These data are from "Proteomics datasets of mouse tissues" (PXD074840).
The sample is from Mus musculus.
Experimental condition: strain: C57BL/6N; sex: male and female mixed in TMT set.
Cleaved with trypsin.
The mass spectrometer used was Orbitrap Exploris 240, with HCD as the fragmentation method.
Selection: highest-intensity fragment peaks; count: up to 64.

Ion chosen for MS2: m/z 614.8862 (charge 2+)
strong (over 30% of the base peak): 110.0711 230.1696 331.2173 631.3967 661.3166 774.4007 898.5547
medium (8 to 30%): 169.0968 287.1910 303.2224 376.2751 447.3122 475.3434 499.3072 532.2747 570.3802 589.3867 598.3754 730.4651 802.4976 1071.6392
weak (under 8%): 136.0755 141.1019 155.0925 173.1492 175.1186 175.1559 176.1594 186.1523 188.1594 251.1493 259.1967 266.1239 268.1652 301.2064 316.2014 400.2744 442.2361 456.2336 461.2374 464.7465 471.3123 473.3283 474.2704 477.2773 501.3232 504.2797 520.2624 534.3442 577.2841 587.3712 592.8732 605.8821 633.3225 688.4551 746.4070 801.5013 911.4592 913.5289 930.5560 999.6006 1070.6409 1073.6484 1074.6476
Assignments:
y_1 376.28
y_2 447.31
y_3 534.34
y_4 631.40
y_4^2 316.20
y_5 730.47
y_6 801.50
y_7 898.55
b_1 331.22
b_3 499.31
b_4 598.38
a_1 303.22
a_2 400.27
a_3 471.31
a_4 570.38
precursor-H2O^2 605.88
int(PA-CO) 141.10
int(PA) 169.10
int(PAV) 268.17
whole tag 230.17
Best candidate: (+229.16)-TPAVPSAK(+229.16)
P(correct): 99%
PTMs: a TMT 6/10/11-plex tag on the N-terminus and a TMT 6/10/11-plex tag on K8
Precursor error: -1.2 ppm
Explained intensity: 53%
Cleavages seen: 7 of 7
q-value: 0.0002
Source protein: Alpha-methylacyl-CoA racemase (Amacr, O09174)
Location: 333-340
Species: Mus musculus
Measured neutral mass: 1227.758 Da